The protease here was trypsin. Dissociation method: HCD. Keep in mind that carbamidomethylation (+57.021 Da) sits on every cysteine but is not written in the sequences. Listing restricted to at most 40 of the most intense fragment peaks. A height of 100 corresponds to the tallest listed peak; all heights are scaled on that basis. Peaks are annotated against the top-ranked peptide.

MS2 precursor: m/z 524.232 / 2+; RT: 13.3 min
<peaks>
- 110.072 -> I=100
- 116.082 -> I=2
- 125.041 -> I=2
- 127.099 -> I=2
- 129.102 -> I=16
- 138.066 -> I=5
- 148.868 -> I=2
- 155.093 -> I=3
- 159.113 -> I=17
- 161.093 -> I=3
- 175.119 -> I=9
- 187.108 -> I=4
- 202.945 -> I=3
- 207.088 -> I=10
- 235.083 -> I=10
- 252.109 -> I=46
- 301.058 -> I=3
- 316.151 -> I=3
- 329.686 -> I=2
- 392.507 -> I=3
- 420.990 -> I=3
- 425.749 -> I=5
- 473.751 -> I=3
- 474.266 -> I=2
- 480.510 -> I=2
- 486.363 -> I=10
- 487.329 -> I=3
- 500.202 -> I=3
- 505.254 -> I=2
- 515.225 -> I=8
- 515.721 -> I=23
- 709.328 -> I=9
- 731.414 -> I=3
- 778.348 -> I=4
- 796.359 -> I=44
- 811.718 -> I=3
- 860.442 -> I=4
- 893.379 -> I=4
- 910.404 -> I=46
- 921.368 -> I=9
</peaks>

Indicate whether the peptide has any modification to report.
Modifications to report: none.

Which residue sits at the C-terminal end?
R, arginine.

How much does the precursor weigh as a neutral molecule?
1046.449 Da, the result of (m/z minus 1.00728) times 2.

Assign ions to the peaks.
immonium H 110.07; y1 175.12; b2-NH3 235.08; b2 252.11; p-H2O++ 515.23; p-NH3++ 515.72; y6 709.33; y7-H2O 778.35; y7 796.36; y8-NH3 893.38; y8 910.40

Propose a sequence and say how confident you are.
HNSWSSSSR, very high, 98%

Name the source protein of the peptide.
Enhancer of mRNA-decapping protein 3 (EDC3, Q96F86), residues 159 to 167.

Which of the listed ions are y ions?
y1, y6, y7 and y8.

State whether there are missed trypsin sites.
Zero missed sites.